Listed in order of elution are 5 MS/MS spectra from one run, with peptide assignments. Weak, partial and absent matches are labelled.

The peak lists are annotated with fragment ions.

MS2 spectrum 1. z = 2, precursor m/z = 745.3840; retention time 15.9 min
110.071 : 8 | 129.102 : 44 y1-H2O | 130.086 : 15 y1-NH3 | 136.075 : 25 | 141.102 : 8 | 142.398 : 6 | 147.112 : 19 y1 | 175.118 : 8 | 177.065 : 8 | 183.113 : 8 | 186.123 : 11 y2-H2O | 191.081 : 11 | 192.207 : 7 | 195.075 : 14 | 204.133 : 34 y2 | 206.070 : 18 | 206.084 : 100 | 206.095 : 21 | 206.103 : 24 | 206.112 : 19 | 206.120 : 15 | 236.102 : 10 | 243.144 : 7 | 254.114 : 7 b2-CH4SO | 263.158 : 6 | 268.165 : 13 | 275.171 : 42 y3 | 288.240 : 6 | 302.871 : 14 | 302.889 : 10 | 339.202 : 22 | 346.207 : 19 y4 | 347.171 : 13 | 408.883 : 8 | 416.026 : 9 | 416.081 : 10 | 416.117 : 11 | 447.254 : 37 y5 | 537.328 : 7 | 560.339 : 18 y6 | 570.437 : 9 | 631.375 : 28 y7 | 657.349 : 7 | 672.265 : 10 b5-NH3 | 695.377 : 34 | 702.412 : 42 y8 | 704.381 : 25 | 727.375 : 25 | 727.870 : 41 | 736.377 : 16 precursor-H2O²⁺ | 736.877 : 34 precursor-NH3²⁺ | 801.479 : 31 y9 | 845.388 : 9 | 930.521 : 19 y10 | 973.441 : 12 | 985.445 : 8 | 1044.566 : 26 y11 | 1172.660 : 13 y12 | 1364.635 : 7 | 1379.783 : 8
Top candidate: [Acetyl]-QM[Oxidation]KNEVAALTAAGK, 0.85; alternatively QM[Oxidation]K[Acetyl]NEVAALTAAGK, 0.15

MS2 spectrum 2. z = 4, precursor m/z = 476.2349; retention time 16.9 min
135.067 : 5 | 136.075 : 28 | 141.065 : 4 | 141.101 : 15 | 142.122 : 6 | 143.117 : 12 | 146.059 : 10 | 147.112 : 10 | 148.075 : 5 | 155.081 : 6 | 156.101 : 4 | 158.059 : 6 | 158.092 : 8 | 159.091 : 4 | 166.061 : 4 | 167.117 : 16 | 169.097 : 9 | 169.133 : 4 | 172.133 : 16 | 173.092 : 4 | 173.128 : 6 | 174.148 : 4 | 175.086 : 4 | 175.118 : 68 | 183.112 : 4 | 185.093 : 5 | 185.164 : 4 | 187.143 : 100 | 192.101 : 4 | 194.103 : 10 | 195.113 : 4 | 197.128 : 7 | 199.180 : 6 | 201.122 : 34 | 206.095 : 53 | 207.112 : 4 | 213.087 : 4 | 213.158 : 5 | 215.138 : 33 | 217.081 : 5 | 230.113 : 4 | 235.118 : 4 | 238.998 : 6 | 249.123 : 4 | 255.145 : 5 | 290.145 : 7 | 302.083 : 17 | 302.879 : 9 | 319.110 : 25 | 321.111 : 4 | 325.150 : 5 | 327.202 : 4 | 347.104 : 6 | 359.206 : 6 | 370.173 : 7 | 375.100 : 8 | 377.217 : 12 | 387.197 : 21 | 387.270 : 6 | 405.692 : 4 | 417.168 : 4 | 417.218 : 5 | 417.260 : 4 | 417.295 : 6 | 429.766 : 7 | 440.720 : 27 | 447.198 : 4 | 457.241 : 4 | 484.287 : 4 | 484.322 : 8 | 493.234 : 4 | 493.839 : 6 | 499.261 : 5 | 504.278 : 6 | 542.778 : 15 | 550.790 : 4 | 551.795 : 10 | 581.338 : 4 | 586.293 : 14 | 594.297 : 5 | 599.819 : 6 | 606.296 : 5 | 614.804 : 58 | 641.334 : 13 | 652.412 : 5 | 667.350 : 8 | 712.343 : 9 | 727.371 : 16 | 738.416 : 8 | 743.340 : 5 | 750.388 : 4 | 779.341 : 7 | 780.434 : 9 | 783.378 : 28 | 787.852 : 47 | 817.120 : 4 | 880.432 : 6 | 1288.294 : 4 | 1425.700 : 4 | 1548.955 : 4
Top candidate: unassigned

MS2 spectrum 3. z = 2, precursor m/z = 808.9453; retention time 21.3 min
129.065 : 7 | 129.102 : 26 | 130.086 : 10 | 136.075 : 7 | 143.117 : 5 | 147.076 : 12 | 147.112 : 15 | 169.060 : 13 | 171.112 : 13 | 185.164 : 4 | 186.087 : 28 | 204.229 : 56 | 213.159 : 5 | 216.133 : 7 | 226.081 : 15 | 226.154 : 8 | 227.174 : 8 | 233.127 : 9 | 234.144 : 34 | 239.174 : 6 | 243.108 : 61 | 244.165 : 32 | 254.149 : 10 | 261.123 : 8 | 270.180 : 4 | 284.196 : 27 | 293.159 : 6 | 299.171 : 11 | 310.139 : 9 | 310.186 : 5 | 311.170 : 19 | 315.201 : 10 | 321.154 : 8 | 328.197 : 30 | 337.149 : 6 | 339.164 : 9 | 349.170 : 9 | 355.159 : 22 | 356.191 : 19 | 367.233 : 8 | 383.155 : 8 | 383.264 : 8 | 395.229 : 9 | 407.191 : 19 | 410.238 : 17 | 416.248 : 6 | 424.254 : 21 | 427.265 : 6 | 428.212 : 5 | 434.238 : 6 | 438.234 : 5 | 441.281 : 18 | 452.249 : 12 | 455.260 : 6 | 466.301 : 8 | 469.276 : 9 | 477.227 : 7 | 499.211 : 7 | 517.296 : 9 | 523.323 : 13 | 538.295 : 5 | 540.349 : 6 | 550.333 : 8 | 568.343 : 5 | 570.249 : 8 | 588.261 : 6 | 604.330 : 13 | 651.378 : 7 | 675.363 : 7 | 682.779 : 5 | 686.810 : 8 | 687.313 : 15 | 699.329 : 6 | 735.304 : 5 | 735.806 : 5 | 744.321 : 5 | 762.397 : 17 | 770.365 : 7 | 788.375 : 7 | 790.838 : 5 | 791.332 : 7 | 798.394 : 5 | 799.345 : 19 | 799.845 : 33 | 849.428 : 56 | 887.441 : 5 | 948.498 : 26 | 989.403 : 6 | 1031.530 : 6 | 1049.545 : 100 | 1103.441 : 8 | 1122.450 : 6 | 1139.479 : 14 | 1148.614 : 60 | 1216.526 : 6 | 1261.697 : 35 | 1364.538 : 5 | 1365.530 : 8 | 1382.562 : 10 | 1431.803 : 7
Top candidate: unassigned

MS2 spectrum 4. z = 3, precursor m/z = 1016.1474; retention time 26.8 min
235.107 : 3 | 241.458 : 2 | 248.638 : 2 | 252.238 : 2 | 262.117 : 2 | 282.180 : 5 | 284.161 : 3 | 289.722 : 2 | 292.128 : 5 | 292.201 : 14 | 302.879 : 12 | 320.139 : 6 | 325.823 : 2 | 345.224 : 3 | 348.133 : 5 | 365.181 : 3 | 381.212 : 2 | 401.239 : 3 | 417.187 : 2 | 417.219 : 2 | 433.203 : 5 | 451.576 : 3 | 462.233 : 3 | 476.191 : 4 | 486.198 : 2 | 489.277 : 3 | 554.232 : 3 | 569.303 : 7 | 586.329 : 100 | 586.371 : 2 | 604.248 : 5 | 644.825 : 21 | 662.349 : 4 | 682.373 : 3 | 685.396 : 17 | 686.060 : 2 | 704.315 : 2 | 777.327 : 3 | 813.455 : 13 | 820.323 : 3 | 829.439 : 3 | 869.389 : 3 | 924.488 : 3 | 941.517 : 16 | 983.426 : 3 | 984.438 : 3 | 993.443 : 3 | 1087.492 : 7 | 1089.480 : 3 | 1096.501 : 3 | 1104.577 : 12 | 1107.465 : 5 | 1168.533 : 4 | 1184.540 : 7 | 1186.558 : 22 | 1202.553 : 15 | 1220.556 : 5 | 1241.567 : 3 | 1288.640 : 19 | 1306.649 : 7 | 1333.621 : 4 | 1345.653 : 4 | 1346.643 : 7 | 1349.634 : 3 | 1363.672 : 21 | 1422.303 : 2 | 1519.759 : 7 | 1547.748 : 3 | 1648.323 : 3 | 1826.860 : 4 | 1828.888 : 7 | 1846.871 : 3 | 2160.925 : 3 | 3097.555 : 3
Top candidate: no confident match

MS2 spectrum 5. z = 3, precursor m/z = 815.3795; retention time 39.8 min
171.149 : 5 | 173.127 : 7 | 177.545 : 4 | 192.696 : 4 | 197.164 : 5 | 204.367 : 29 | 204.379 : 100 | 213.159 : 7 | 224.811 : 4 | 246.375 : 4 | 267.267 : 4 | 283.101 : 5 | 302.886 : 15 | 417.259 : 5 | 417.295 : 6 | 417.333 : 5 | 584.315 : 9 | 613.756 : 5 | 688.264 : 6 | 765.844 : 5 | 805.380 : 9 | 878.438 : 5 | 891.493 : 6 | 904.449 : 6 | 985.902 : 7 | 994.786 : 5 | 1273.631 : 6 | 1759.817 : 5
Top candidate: unknown

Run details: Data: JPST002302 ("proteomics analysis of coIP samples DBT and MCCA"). The sample derives from Mus musculus. The sample: genotype: wild type; treatment: anti-MCCA antibody pull-down. Proteolytic enzyme: trypsin. Fragmentation by HCD; spectra measured on Q Exactive.